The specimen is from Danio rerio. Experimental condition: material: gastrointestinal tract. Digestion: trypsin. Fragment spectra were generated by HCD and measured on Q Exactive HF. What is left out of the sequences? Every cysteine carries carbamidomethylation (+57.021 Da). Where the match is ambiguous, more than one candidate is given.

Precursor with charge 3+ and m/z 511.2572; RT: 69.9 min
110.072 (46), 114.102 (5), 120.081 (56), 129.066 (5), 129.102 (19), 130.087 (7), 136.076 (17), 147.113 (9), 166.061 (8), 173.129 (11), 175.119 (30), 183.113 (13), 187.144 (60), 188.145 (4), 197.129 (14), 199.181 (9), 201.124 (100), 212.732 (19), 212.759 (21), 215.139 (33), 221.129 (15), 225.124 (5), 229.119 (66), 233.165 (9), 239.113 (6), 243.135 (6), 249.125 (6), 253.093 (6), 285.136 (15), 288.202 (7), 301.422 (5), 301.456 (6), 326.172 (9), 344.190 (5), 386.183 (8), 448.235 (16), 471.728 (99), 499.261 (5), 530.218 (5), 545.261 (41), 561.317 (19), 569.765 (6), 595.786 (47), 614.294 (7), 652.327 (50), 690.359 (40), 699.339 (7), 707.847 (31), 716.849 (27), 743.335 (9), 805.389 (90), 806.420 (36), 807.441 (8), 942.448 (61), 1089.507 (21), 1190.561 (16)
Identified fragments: y1 = 175.119, y2 = 288.202, y3 = 448.235, y4 = 561.317, y5 = 690.359, y6 = 805.389, y7 = 942.448, y7++ = 471.728, y8 = 1089.507, y8++ = 545.261, y9 = 1190.561, y9++ = 595.786, y10++ = 652.327, y11++ = 716.849, b2 = 229.119, y11-H2O++ = 707.847, a2 = 201.124, internal IT-CO = 187.144, internal IT-H2O = 197.129, internal IT = 215.139, internal TF-CO = 221.129, internal EI-H2O = 225.124, internal EI = 243.135, internal TF = 249.125, internal HD = 253.093, internal FH = 285.136, internal TFH = 386.183, imm. H = 110.072, imm. F = 120.081
ID: VEITFHDEICLR
Est. probability: 99%
Molecular formula: C67H106N18O21S
Explained intensity: 79%
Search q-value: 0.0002
Precursor neutral mass: 1530.750 Da